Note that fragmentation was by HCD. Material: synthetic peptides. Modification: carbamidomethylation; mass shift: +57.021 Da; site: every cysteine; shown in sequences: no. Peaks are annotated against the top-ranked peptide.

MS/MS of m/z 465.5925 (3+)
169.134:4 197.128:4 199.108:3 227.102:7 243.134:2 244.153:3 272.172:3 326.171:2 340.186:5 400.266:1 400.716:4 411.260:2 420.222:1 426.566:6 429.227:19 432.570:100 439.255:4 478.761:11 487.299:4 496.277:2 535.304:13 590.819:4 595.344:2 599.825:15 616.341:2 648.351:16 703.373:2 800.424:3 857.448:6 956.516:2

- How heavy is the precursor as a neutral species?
  Neutral mass = 3 × (m/z − 1.00728) = 1393.756 Da.

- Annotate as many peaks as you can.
  - y(2), 272.17
- y(3), 400.27
- y(4), 487.30
- y(4)^2+, 244.15
- y(5), 616.34
- y(6), 703.37
- y(7), 800.42
- y(7)^2+, 400.72
- y(8), 857.45
- y(8)^2+, 429.23
- y(9), 956.52
- y(9)^2+, 478.76
- y(10)^2+, 535.30
- y(11)^2+, 599.83
- y(12)^2+, 648.35
- y(12)^3+, 432.57
- b(2), 197.13
- b(3), 326.17
- b(4), 439.26
- b(6), 595.34
- y(8)-H2O^2+, 420.22
- y(11)-H2O^2+, 590.82
- a(2), 169.13
- a(4), 411.26
- internal PE-CO, 199.11
- internal PE, 227.10
- internal EL, 243.13
- internal PEL, 340.19
- internal PELVG, 496.28

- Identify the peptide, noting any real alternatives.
  VPELVGPSESKPR
ID confidence: firm, 99%